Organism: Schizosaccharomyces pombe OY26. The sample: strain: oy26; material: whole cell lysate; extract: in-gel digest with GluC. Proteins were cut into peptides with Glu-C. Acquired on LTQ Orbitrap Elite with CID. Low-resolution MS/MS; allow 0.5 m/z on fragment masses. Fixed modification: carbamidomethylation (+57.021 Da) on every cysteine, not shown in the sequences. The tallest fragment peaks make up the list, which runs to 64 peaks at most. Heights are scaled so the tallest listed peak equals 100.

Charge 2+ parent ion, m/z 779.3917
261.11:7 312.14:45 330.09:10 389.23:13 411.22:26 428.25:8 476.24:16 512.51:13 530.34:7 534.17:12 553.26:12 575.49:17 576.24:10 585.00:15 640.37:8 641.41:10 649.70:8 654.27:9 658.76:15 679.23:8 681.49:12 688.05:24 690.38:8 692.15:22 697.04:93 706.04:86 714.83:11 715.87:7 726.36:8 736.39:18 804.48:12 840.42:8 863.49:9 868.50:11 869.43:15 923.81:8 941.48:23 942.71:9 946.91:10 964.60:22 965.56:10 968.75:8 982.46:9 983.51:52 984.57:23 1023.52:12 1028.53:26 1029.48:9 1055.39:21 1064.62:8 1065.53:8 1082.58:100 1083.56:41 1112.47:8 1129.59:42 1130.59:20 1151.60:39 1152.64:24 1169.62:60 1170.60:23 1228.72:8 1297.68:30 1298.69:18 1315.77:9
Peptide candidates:
1. [+42.0106]-SISVTSHNDVSKLE - 0.99
Formula: C65H108N18O26 | Matched intensity: 67% | Backbone bonds with an ion: 12 of 13 | Protein: RuvB-like helicase 2 (rvb2, O94692) | Protein positions: 2-15 | Organism: Schizosaccharomyces pombe | Precursor neutral mass: 1556.769 Da
Annotated peaks: 261.11 y2 | 312.14 b3-H2O | 330.09 b3 | 389.23 y3 | 411.22 b4-H2O | 476.24 y4 | 530.34 b5 | 575.49 y5 | 640.37 b12-H2O²⁺ | 690.38 y6 | 706.04 b13²⁺ or y13-H2O²⁺ | 714.83 y13²⁺ | 726.36 a7 | 736.39 b7-H2O | 804.48 y7 | 840.42 a8 | 868.50 b8 | 941.48 y8 | 983.51 b9 | 984.57 b9 iso1 | 1028.53 y9 | 1029.48 y9 iso1 | 1064.62 b10-H2O | 1065.53 b10-NH3 | 1082.58 b10 | 1083.56 b10 iso1 | 1112.47 y10-NH3 | 1129.59 y10 | 1130.59 y10 iso1 | 1151.60 b11-H2O | 1152.64 b11-H2O iso1 | 1169.62 b11 | 1170.60 b11 iso1 | 1228.72 y11 | 1297.68 b12 | 1315.77 y12